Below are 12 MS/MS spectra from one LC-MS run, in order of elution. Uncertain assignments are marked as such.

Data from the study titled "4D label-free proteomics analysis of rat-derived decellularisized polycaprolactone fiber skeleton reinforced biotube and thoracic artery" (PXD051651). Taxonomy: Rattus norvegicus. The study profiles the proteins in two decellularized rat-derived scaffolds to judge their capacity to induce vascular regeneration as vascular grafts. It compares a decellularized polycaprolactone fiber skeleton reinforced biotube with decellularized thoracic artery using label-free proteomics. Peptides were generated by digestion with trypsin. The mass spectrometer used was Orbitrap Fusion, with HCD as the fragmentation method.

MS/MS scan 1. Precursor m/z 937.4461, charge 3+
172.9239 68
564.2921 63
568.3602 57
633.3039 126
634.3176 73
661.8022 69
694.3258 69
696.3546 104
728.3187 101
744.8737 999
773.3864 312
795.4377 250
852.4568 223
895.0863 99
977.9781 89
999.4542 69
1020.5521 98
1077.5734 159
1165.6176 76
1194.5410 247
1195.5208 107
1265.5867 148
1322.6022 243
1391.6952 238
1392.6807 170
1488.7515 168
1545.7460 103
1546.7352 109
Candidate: GAP[+15.9949]GEKGEGGPP[+15.9949]GAAGPP[+15.9949]GGSGPAGPP[+15.9949]GPQGVK, 0.30
Identified fragments:
172.9239 68 none
564.2921 63 none
568.3602 57 none
633.3039 126 b15(2+)
634.3176 73 none
661.8022 69 b16(2+)
694.3258 69 none
696.3546 104 y16(2+)
728.3187 101 none
744.8737 999 y17(2+)
773.3864 312 y18(2+)
795.4377 250 y8
852.4568 223 y9
895.0863 99 none
977.9781 89 y23(2+)
999.4542 69 b25-H2O(2+)
1020.5521 98 y11
1077.5734 159 y12
1165.6176 76 none
1194.5410 247 b14
1195.5208 107 none
1265.5867 148 b15
1322.6022 243 b16
1391.6952 238 y16
1392.6807 170 none
1488.7515 168 y17
1545.7460 103 y18
1546.7352 109 none

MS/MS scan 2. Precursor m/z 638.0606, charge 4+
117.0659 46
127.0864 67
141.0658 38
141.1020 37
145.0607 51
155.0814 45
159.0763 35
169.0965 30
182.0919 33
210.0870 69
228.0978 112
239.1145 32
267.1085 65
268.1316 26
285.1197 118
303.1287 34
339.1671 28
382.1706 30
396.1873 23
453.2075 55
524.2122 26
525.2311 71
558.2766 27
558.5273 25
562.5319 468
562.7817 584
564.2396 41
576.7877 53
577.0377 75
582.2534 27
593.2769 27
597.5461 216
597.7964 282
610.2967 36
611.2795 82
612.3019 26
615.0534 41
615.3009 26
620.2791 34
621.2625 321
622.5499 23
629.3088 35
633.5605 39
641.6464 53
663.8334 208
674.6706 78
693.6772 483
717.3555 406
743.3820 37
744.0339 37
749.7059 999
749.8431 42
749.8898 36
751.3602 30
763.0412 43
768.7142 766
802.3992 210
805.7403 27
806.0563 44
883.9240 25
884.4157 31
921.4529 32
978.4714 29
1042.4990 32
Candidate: GSTGPAGVRGPNGDAGRP[+15.9949]GEPGLM[+15.9949]GPR, 0.20; GSTGPAGVRGPNGDAGRP[+15.9949]GEP[+15.9949]GLMGPR, 0.10
Too few site-determining ions to place the modification firmly.
Identified fragments (first sequence):
117.0659 46 a2
127.0864 67 internal GP-CO
141.0658 38 internal TG-H2O
141.1020 37 internal PA-CO
145.0607 51 b2
155.0814 45 internal GP
159.0763 35 internal TG
169.0965 30 internal PA
182.0919 33 none
210.0870 69 none
228.0978 112 b3-H2O
239.1145 32 none
267.1085 65 none
268.1316 26 none
285.1197 118 b4-H2O
303.1287 34 b4
339.1671 28 none
382.1706 30 b5-H2O
396.1873 23 none
453.2075 55 b6-H2O
524.2122 26 none
525.2311 71 none
558.2766 27 none
558.5273 25 none
562.5319 468 none
562.7817 584 none
564.2396 41 none
576.7877 53 y24(4+)
577.0377 75 y24(4+) iso1
582.2534 27 none
593.2769 27 none
597.5461 216 none
597.7964 282 none
610.2967 36 none
611.2795 82 none
612.3019 26 none
615.0534 41 none
615.3009 26 none
620.2791 34 none
621.2625 321 none
622.5499 23 none
629.3088 35 y6-NH3
633.5605 39 precursor-H2O(4+)
641.6464 53 y19(3+)
663.8334 208 y13(2+)
674.6706 78 y20(3+)
693.6772 483 y21(3+)
717.3555 406 y22(3+)
743.3820 37 y7
744.0339 37 none
749.7059 999 y23(3+)
749.8431 42 none
749.8898 36 none
751.3602 30 none
763.0412 43 none
768.7142 766 y24(3+)
802.3992 210 y25(3+)
805.7403 27 none
806.0563 44 none
883.9240 25 y18(2+)
884.4157 31 none
921.4529 32 none
978.4714 29 none
1042.4990 32 y10

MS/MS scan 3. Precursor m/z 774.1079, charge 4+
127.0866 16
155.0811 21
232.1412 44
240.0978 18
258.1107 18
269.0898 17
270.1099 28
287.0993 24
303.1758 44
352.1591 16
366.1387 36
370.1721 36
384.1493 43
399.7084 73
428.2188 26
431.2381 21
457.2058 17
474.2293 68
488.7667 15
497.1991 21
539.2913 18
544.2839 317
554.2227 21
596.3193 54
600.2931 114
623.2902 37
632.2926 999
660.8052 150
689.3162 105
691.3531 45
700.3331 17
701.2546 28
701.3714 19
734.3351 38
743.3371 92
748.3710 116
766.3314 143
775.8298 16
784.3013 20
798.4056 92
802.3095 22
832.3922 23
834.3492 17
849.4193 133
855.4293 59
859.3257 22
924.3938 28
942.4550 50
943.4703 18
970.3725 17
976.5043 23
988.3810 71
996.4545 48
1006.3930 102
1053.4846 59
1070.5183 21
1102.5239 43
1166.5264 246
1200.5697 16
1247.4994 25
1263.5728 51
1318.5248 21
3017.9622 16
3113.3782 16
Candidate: no peptide assigned

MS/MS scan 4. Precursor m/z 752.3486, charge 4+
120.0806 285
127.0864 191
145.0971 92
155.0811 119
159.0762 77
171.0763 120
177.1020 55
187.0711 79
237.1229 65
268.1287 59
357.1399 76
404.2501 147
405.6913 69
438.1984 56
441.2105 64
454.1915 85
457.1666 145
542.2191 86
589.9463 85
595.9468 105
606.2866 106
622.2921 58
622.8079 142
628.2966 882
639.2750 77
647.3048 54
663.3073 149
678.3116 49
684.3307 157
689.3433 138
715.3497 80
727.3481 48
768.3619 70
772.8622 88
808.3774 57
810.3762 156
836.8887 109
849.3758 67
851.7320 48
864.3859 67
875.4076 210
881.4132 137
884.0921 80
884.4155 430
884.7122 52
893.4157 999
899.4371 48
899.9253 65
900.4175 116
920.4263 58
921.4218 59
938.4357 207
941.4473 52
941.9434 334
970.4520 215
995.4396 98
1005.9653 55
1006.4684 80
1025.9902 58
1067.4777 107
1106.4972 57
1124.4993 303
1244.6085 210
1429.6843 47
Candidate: GEP[+15.9949]GPP[+15.9949]GPAGFAGPP[+15.9949]GADGQP[+15.9949]GAKGEP[+15.9949]GDTGVK, 0.35
Identified fragments:
120.0806 285 imm(F)
127.0864 191 internal GP-CO
145.0971 92 none
155.0811 119 internal GP
159.0762 77 a2
171.0763 120 internal P[+15.9949]G
177.1020 55 none
187.0711 79 b2
237.1229 65 none
268.1287 59 internal P[+15.9949]GP
357.1399 76 b4
404.2501 147 y4
405.6913 69 none
438.1984 56 internal P[+15.9949]GPP[+15.9949]G
441.2105 64 none
454.1915 85 b5
457.1666 145 none
542.2191 86 internal P[+15.9949]GADGQ
589.9463 85 none
595.9468 105 y19(3+)
606.2866 106 none
622.2921 58 none
622.8079 142 y13(2+)
628.2966 882 y20(3+)
639.2750 77 none
647.3048 54 y21(3+)
663.3073 149 none
678.3116 49 none
684.3307 157 none
689.3433 138 y7
715.3497 80 y15(2+)
727.3481 48 none
768.3619 70 none
772.8622 88 y16(2+)
808.3774 57 y17(2+)
810.3762 156 none
836.8887 109 y18(2+)
849.3758 67 b10
851.7320 48 y28(3+)
864.3859 67 none
875.4076 210 y9
881.4132 137 none
884.0921 80 y29(3+)
884.4155 430 y19-H2O(2+)
884.7122 52 none
893.4157 999 y19(2+)
899.4371 48 none
899.9253 65 none
900.4175 116 none
920.4263 58 none
921.4218 59 none
938.4357 207 none
941.4473 52 none
941.9434 334 y20(2+)
970.4520 215 y21(2+)
995.4396 98 none
1005.9653 55 y22(2+)
1006.4684 80 y22(2+) iso1
1025.9902 58 none
1067.4777 107 b12
1106.4972 57 b13-H2O
1124.4993 303 b13
1244.6085 210 y13
1429.6843 47 y15

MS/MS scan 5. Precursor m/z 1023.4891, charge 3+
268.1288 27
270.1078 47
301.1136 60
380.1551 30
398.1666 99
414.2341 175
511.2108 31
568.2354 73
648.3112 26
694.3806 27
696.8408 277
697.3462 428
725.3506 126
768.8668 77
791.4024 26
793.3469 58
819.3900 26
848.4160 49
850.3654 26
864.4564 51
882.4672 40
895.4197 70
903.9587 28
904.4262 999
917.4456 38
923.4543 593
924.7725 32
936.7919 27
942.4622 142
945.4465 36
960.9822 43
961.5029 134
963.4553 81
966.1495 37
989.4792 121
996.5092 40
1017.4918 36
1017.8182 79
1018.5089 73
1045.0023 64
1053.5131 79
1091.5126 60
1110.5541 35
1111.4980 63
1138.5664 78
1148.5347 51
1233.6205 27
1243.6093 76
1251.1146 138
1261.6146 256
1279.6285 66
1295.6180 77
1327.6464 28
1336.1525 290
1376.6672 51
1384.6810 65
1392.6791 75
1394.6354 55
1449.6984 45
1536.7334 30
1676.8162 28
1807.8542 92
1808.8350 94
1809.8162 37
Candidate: GDAGPP[+15.9949]GPQGLQGIP[+15.9949]GTSGPP[+15.9949]GENGKPGEP[+15.9949]GPK, 0.70
Identified fragments:
268.1288 27 internal GPP[+15.9949]
270.1078 47 none
301.1136 60 b4
380.1551 30 b5-H2O
398.1666 99 b5
414.2341 175 y4
511.2108 31 b6
568.2354 73 b7
648.3112 26 y13(2+)
694.3806 27 none
696.8408 277 y14(2+)
697.3462 428 y7
725.3506 126 y15(2+)
768.8668 77 y16(2+)
791.4024 26 none
793.3469 58 b9
819.3900 26 y17(2+)
848.4160 49 none
850.3654 26 b10
864.4564 51 y9-H2O
882.4672 40 y9
895.4197 70 y19-H2O(2+)
903.9587 28 none
904.4262 999 y19(2+)
917.4456 38 none
923.4543 593 none
924.7725 32 none
936.7919 27 none
942.4622 142 y30(3+)
945.4465 36 b11-H2O
960.9822 43 none
961.5029 134 none
963.4553 81 b11
966.1495 37 none
989.4792 121 y21(2+)
996.5092 40 y10
1017.4918 36 precursor-H2O(3+)
1017.8182 79 precursor-NH3(3+)
1018.5089 73 none
1045.0023 64 y22-NH3(2+)
1053.5131 79 y22(2+)
1091.5126 60 b12
1110.5541 35 none
1111.4980 63 none
1138.5664 78 y24(2+)
1148.5347 51 b13
1233.6205 27 a14
1243.6093 76 b14-H2O
1251.1146 138 y26(2+)
1261.6146 256 b14
1279.6285 66 y27(2+)
1295.6180 77 y13
1327.6464 28 y28-NH3(2+)
1336.1525 290 y28(2+)
1376.6672 51 none
1384.6810 65 y29(2+)
1392.6791 75 y14
1394.6354 55 none
1449.6984 45 y15
1536.7334 30 y16
1676.8162 28 none
1807.8542 92 y19
1808.8350 94 none
1809.8162 37 none

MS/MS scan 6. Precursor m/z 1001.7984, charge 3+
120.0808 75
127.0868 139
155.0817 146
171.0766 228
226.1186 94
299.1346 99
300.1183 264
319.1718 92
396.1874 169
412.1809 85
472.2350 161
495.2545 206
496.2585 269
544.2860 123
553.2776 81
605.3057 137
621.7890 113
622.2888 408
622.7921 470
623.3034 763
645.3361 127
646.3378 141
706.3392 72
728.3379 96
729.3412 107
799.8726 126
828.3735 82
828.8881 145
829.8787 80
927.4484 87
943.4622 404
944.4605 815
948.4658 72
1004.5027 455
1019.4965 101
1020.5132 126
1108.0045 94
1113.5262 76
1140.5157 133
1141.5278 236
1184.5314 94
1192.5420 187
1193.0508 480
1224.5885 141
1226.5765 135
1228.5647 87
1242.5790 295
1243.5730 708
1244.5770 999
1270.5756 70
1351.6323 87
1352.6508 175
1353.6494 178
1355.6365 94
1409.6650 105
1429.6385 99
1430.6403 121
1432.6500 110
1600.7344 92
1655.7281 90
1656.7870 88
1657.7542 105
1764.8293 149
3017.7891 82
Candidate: GPP[+15.9949]GAVGAP[+15.9949]GPQGFQGPAGEP[+15.9949]GEP[+15.9949]GQTGPAGSR, 0.30
Identified fragments:
120.0808 75 imm(F)
127.0868 139 a2
155.0817 146 b2
171.0766 228 none
226.1186 94 internal GPA
299.1346 99 internal P[+15.9949]GQ
300.1183 264 internal GEP[+15.9949]
319.1718 92 y3
396.1874 169 b5
412.1809 85 none
472.2350 161 y10(2+)
495.2545 206 b6
496.2585 269 none
544.2860 123 y6
553.2776 81 none
605.3057 137 b8-H2O
621.7890 113 y13(2+)
622.2888 408 none
622.7921 470 none
623.3034 763 b8
645.3361 127 y7
646.3378 141 none
706.3392 72 none
728.3379 96 none
729.3412 107 none
799.8726 126 none
828.3735 82 none
828.8881 145 none
829.8787 80 none
927.4484 87 none
943.4622 404 y10
944.4605 815 none
948.4658 72 none
1004.5027 455 none
1019.4965 101 none
1020.5132 126 none
1108.0045 94 none
1113.5262 76 none
1140.5157 133 none
1141.5278 236 none
1184.5314 94 none
1192.5420 187 none
1193.0508 480 none
1224.5885 141 none
1226.5765 135 y26(2+)
1228.5647 87 none
1242.5790 295 y13
1243.5730 708 none
1244.5770 999 none
1270.5756 70 none
1351.6323 87 none
1352.6508 175 none
1353.6494 178 none
1355.6365 94 none
1409.6650 105 none
1429.6385 99 none
1430.6403 121 none
1432.6500 110 none
1600.7344 92 none
1655.7281 90 none
1656.7870 88 none
1657.7542 105 none
1764.8293 149 none
3017.7891 82 none

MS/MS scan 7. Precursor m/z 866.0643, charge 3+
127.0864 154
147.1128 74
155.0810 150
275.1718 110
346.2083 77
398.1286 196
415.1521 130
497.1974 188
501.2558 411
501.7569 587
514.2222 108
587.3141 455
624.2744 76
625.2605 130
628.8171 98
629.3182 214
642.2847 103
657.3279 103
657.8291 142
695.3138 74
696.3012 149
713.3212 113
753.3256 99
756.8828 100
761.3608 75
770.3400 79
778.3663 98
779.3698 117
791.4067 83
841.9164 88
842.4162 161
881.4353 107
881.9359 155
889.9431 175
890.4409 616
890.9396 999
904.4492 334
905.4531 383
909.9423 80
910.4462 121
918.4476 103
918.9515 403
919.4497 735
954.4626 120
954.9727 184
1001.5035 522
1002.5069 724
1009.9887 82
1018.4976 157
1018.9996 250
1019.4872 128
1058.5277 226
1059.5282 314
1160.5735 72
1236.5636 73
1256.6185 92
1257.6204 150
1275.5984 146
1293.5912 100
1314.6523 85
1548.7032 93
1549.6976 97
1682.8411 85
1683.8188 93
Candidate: GNDGAVGAAGP[+15.9949]P[+15.9949]GP[+15.9949]TGP[+15.9949]TGPP[+15.9949]GFP[+15.9949]GAAGAK, 0.35
Identified fragments:
127.0864 154 none
147.1128 74 y1
155.0810 150 none
275.1718 110 y3
346.2083 77 y4
398.1286 196 b5-NH3
415.1521 130 b5
497.1974 188 b6-NH3
501.2558 411 y11(2+)
501.7569 587 none
514.2222 108 b6
587.3141 455 y7
624.2744 76 b8-H2O
625.2605 130 b8-NH3
628.8171 98 none
629.3182 214 none
642.2847 103 b8
657.3279 103 none
657.8291 142 none
695.3138 74 b9-H2O
696.3012 149 b9-NH3
713.3212 113 b9
753.3256 99 none
756.8828 100 none
761.3608 75 none
770.3400 79 b10
778.3663 98 none
779.3698 117 none
791.4067 83 y9
841.9164 88 none
842.4162 161 none
881.4353 107 none
881.9359 155 none
889.9431 175 none
890.4409 616 none
890.9396 999 none
904.4492 334 y10
905.4531 383 y10 iso1
909.9423 80 none
910.4462 121 none
918.4476 103 none
918.9515 403 none
919.4497 735 none
954.4626 120 none
954.9727 184 none
1001.5035 522 y11
1002.5069 724 none
1009.9887 82 none
1018.4976 157 none
1018.9996 250 none
1019.4872 128 none
1058.5277 226 y12
1059.5282 314 none
1160.5735 72 none
1236.5636 73 none
1256.6185 92 none
1257.6204 150 none
1275.5984 146 none
1293.5912 100 none
1314.6523 85 none
1548.7032 93 none
1549.6976 97 none
1682.8411 85 none
1683.8188 93 none

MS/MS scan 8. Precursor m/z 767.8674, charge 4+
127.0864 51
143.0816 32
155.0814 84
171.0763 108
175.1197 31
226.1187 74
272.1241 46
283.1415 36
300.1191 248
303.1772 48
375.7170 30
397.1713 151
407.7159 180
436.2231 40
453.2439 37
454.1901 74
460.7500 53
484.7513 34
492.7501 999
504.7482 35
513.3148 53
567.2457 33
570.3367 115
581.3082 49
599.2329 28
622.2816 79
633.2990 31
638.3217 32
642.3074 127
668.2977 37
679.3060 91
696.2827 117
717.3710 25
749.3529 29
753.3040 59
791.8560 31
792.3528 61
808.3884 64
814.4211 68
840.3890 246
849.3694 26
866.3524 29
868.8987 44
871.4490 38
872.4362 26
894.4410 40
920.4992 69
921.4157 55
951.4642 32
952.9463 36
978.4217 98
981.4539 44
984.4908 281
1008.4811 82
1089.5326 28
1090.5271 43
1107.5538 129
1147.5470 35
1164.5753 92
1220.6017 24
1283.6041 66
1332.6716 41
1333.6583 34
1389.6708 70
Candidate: GPQGLQGQQGGVGPAGPP[+15.9949]GEP[+15.9949]GEP[+15.9949]GPM[+15.9949]GPIGAR, 0.70
Identified fragments:
127.0864 51 a2
143.0816 32 internal P[+15.9949]G-CO
155.0814 84 b2
171.0763 108 internal P[+15.9949]G
175.1197 31 y1
226.1187 74 internal PQ
272.1241 46 none
283.1415 36 b3
300.1191 248 internal P[+15.9949]GE
303.1772 48 y3
375.7170 30 y8-CH4SO(2+)
397.1713 151 internal PP[+15.9949]GE
407.7159 180 y8(2+)
436.2231 40 y9(2+)
453.2439 37 b5
454.1901 74 none
460.7500 53 y10-CH4SO(2+)
484.7513 34 none
492.7501 999 y10(2+)
504.7482 35 none
513.3148 53 y5
567.2457 33 none
570.3367 115 y6
581.3082 49 b6
599.2329 28 internal P[+15.9949]GEP[+15.9949]GE
622.2816 79 none
633.2990 31 y13-H2O(2+)
638.3217 32 b7
642.3074 127 y13(2+)
668.2977 37 none
679.3060 91 none
696.2827 117 none
717.3710 25 y7
749.3529 29 b8-NH3
753.3040 59 none
791.8560 31 y16(2+)
792.3528 61 none
808.3884 64 y17-CH4SO(2+)
814.4211 68 y8
840.3890 246 y17(2+)
849.3694 26 none
866.3524 29 none
868.8987 44 y18(2+)
871.4490 38 y9
872.4362 26 none
894.4410 40 b9
920.4992 69 y10-CH4SO
921.4157 55 none
951.4642 32 b10
952.9463 36 y20(2+)
978.4217 98 none
981.4539 44 y21(2+)
984.4908 281 y10
1008.4811 82 b11
1089.5326 28 b12-H2O
1090.5271 43 b12-NH3
1107.5538 129 b12
1147.5470 35 b13-NH3
1164.5753 92 b13
1220.6017 24 none
1283.6041 66 y13
1332.6716 41 b15
1333.6583 34 none
1389.6708 70 b16

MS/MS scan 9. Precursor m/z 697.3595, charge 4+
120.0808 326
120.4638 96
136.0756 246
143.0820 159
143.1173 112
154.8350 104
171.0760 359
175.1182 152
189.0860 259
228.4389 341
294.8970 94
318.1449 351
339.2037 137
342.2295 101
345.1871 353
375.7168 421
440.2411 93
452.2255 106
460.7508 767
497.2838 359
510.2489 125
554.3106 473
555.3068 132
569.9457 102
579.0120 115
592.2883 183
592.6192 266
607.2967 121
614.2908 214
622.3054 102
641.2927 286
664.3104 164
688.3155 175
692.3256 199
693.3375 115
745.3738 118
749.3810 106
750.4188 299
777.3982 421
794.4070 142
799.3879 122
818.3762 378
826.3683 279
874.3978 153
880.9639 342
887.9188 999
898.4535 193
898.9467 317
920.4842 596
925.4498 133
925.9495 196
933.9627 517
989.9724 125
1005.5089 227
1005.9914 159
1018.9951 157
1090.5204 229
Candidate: GHNGLQGLP[+15.9949]GLAGLHGDQGAP[+15.9949]GPVGPAGPR, 0.35
Identified fragments:
120.0808 326 none
120.4638 96 none
136.0756 246 none
143.0820 159 none
143.1173 112 none
154.8350 104 none
171.0760 359 none
175.1182 152 y1
189.0860 259 none
228.4389 341 none
294.8970 94 none
318.1449 351 none
339.2037 137 none
342.2295 101 none
345.1871 353 none
375.7168 421 y8(2+)
440.2411 93 none
452.2255 106 none
460.7508 767 y10(2+)
497.2838 359 y5
510.2489 125 none
554.3106 473 y6
555.3068 132 none
569.9457 102 none
579.0120 115 none
592.2883 183 none
592.6192 266 none
607.2967 121 b6
614.2908 214 none
622.3054 102 none
641.2927 286 none
664.3104 164 b7
688.3155 175 none
692.3256 199 none
693.3375 115 none
745.3738 118 none
749.3810 106 none
750.4188 299 y8
777.3982 421 b8
794.4070 142 none
799.3879 122 none
818.3762 378 none
826.3683 279 none
874.3978 153 none
880.9639 342 none
887.9188 999 none
898.4535 193 b19(2+)
898.9467 317 none
920.4842 596 y10
925.4498 133 b20-NH3(2+)
925.9495 196 b20-NH3(2+) iso1
933.9627 517 b20(2+)
989.9724 125 none
1005.5089 227 y22(2+)
1005.9914 159 none
1018.9951 157 b22(2+)
1090.5204 229 none

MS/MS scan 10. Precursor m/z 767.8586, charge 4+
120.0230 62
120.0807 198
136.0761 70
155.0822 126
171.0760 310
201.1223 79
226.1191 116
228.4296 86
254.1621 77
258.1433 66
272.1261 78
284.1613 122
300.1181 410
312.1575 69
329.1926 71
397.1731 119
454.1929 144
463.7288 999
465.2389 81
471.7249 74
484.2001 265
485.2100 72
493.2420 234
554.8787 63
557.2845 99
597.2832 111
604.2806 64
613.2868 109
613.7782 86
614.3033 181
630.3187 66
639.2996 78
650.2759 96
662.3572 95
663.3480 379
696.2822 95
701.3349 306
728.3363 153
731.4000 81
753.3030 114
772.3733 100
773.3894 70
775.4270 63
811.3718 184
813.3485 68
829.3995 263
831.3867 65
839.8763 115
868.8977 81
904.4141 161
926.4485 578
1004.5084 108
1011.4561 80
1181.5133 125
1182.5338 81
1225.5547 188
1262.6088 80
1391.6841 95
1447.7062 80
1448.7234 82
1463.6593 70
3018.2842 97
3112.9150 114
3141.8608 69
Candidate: GLP[+15.9949]GPPGAP[+15.9949]GPQGFQGPP[+15.9949]GEP[+15.9949]GEPGASGPMGPR, 0.35
Identified fragments:
120.0230 62 none
120.0807 198 imm(F)
136.0761 70 none
155.0822 126 internal GP
171.0760 310 internal P[+15.9949]G
201.1223 79 none
226.1191 116 internal PQ
228.4296 86 none
254.1621 77 y2-H2O
258.1433 66 none
272.1261 78 none
284.1613 122 b3
300.1181 410 internal P[+15.9949]GE
312.1575 69 none
329.1926 71 y3
397.1731 119 internal PP[+15.9949]GE
454.1929 144 internal P[+15.9949]GEPG
463.7288 999 y10(2+)
465.2389 81 none
471.7249 74 none
484.2001 265 none
485.2100 72 none
493.2420 234 internal P[+15.9949]GPPGA
554.8787 63 none
557.2845 99 y5
597.2832 111 y6-NH3
604.2806 64 y13-H2O(2+)
613.2868 109 y13(2+)
613.7782 86 none
614.3033 181 y6
630.3187 66 none
639.2996 78 none
650.2759 96 none
662.3572 95 none
663.3480 379 b8
696.2822 95 none
701.3349 306 y7
728.3363 153 none
731.4000 81 none
753.3030 114 none
772.3733 100 y8
773.3894 70 none
775.4270 63 none
811.3718 184 y17(2+)
813.3485 68 none
829.3995 263 y9
831.3867 65 none
839.8763 115 y18(2+)
868.8977 81 none
904.4141 161 none
926.4485 578 y10
1004.5084 108 none
1011.4561 80 none
1181.5133 125 none
1182.5338 81 none
1225.5547 188 y13
1262.6088 80 b14
1391.6841 95 none
1447.7062 80 b16
1448.7234 82 none
1463.6593 70 none
3018.2842 97 none
3112.9150 114 none
3141.8608 69 none

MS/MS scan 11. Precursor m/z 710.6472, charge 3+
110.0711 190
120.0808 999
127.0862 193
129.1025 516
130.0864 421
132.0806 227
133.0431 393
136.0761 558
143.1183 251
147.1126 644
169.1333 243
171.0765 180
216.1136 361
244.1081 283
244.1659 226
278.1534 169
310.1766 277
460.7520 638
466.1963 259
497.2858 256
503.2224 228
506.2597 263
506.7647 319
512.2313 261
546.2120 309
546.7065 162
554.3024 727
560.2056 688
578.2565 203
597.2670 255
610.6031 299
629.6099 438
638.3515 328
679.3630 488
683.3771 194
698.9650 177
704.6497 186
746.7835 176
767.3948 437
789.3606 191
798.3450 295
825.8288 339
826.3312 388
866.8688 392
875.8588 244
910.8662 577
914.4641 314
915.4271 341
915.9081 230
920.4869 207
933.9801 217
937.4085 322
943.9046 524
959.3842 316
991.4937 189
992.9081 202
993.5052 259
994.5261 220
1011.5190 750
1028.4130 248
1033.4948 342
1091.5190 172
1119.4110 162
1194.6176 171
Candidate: GWGPHC[+57.0215]EIC[+57.0215]PFEGTVAYK with a sodium ion in place of a proton (+21.982 Da) (unlocalised), 0.90
Source protein: Fibrillin-1 (Fbn1, A6HPX0)
Identified fragments:
110.0711 190 imm(H)
120.0808 999 imm(F)
127.0862 193 none
129.1025 516 y1-H2O
130.0864 421 y1-NH3
132.0806 227 none
133.0431 393 imm(C(cam))
136.0761 558 imm(Y)
143.1183 251 none
147.1126 644 y1
169.1333 243 none
171.0765 180 none
216.1136 361 a2
244.1081 283 b2
244.1659 226 none
278.1534 169 none
310.1766 277 y2
460.7520 638 none
466.1963 259 none
497.2858 256 none
503.2224 228 none
506.2597 263 y9(2+)
506.7647 319 y9(2+) iso1
512.2313 261 none
546.2120 309 none
546.7065 162 none
554.3024 727 none
560.2056 688 b9(2+)
578.2565 203 none
597.2670 255 none
610.6031 299 y15(3+)
629.6099 438 y16(3+)
638.3515 328 y6
679.3630 488 none
683.3771 194 none
698.9650 177 none
704.6497 186 precursor-H2O(3+)
746.7835 176 b12(2+)
767.3948 437 y7
789.3606 191 none
798.3450 295 y13(2+)
825.8288 339 b14(2+)
826.3312 388 b14(2+) iso1
866.8688 392 y14(2+)
875.8588 244 none
910.8662 577 b16(2+)
914.4641 314 y8
915.4271 341 none
915.9081 230 none
920.4869 207 none
933.9801 217 none
937.4085 322 none
943.9046 524 y16(2+)
959.3842 316 b8
991.4937 189 none
992.9081 202 none
993.5052 259 y9-H2O
994.5261 220 none
1011.5190 750 y9
1028.4130 248 none
1033.4948 342 none
1091.5190 172 none
1119.4110 162 b9
1194.6176 171 none

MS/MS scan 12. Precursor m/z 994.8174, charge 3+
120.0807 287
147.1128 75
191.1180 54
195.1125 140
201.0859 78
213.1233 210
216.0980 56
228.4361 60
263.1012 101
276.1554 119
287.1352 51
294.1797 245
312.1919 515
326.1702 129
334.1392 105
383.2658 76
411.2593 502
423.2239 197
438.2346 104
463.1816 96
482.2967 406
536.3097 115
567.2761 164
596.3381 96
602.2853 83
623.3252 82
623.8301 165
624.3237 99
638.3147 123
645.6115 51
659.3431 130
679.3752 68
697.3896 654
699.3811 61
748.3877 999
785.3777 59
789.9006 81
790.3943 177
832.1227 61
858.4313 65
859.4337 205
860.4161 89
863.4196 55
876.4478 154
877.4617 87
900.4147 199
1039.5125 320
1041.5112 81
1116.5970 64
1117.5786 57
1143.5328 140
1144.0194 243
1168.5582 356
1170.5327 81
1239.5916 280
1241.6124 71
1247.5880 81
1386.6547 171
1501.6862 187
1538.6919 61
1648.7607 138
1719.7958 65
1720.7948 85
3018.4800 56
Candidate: [+26.0157]-VSVVANTPSGPVEAFDFAEYQPDLFEK, 0.90
Calculated monoisotopic mass: 2981.4335 Da
Bonds covered: 20 of 26
Identified fragments:
120.0807 287 imm(F)
147.1128 75 y1
191.1180 54 none
195.1125 140 b2-H2O
201.0859 78 internal EA
213.1233 210 b2
216.0980 56 internal NT
228.4361 60 none
263.1012 101 internal FD
276.1554 119 y2
287.1352 51 internal ANT
294.1797 245 b3-H2O
312.1919 515 b3
326.1702 129 y5(2+)
334.1392 105 internal AFD
383.2658 76 a4
411.2593 502 b4
423.2239 197 y3
438.2346 104 internal PSGPV
463.1816 96 internal EAFD
482.2967 406 b5
536.3097 115 y4
567.2761 164 internal PSGPVE
596.3381 96 b6
602.2853 83 internal PDLFE
623.3252 82 none
623.8301 165 none
624.3237 99 none
638.3147 123 none
645.6115 51 none
659.3431 130 none
679.3752 68 b7-H2O
697.3896 654 b7
699.3811 61 none
748.3877 999 y6
785.3777 59 none
789.9006 81 none
790.3943 177 none
832.1227 61 none
858.4313 65 y7-H2O
859.4337 205 none
860.4161 89 none
863.4196 55 none
876.4478 154 y7
877.4617 87 none
900.4147 199 none
1039.5125 320 y8
1041.5112 81 none
1116.5970 64 b12-H2O
1117.5786 57 b12-NH3
1143.5328 140 y20(2+)
1144.0194 243 none
1168.5582 356 y9
1170.5327 81 none
1239.5916 280 y10
1241.6124 71 none
1247.5880 81 none
1386.6547 171 y11
1501.6862 187 y12
1538.6919 61 none
1648.7607 138 y13
1719.7958 65 y14
1720.7948 85 y14 iso1
3018.4800 56 none